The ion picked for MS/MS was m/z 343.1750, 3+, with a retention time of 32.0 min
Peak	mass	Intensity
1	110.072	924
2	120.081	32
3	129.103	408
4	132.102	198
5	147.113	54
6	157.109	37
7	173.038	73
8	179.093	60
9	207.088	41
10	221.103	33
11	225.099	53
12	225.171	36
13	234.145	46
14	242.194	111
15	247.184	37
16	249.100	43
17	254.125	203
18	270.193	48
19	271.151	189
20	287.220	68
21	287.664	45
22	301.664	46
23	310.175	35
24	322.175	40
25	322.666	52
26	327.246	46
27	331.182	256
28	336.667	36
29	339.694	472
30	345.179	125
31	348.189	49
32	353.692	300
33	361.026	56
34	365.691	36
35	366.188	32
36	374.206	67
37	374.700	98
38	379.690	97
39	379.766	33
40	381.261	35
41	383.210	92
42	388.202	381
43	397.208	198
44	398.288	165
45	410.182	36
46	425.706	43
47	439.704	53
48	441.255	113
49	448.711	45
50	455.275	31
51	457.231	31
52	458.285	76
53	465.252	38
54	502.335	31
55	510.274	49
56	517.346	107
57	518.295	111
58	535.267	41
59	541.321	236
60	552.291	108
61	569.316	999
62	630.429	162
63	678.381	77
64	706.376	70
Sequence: NRLGQHSCL (prob. 99%)
Error: +0.3 ppm | Explained intensity: 56% | Measured neutral mass: 1026.503 Da | Order taken from the database: N1-R2, L3-G4
Peak labels: 569.32 = b5; 110.07 = immonium H; 388.20 = b7-H2O++; 353.69 = b6++; 541.32 = a5; 254.13 = b2-NH3; 132.10 = y1; 397.21 = b7++; 271.15 = b2; 345.18 = b6-NH3++; 441.26 = b4; 552.29 = b5-NH3; 678.38 = a6; 706.38 = b6; 225.10 = int(HS); 439.70 = b8-H2O++; 270.19 = int(RL); 448.71 = b8++; 207.09 = int(HS-H2O); 221.10 = y4-H2O++; 455.28 = int(RLGQ)

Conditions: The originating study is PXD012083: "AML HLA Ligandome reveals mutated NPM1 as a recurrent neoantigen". Sample species: Homo sapiens. The peptides were measured without protease digestion. Fragmentation method: HCD.